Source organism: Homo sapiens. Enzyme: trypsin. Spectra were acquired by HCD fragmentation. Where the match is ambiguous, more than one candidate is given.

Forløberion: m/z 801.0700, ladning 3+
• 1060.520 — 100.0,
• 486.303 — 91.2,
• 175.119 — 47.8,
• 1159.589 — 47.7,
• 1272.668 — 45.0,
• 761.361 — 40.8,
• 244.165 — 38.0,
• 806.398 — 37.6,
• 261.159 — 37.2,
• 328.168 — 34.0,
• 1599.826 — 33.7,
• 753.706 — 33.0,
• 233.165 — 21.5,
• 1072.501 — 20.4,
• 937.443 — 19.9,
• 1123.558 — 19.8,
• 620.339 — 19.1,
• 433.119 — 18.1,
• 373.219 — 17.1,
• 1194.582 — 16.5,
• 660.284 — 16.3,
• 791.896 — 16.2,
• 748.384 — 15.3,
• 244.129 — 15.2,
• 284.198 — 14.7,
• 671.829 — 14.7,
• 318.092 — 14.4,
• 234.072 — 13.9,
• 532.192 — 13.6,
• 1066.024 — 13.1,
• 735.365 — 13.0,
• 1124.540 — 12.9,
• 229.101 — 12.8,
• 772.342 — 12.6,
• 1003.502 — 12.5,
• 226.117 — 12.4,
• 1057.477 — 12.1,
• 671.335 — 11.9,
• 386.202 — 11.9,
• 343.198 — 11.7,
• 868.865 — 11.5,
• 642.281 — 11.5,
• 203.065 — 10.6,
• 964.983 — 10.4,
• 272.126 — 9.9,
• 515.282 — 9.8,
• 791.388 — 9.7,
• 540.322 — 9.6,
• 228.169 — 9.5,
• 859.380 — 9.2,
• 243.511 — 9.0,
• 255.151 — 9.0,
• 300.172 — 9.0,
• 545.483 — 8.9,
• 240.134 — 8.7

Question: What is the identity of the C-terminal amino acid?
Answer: Arginine, written R.

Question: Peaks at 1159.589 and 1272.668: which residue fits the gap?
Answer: With a residue mass of 113.084, leucine or isoleucine (L/I) matches the gap of 113.079.

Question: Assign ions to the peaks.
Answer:
- 175.119: y1
- 203.065: int DS
- 229.101: int PM
- 244.129: int KD
- 318.092: int DSD
- 328.168: int VPM
- 373.219: y3
- 386.202: b3
- 433.119: int DSDD
- 486.303: y4
- 540.322: int PMVLV
- 671.335: b12++
- 753.706: y20+++
- 761.361: y6
- 964.983: y17++
- 1003.502: y8
- 1060.520: y9
- 1066.024: y19++
- 1159.589: y10
- 1272.668: y11
- 1599.826: y14

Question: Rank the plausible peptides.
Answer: [+43.0058]-VKDSDDVPMVLVGNKC[+57.0215]DLPTR - 99%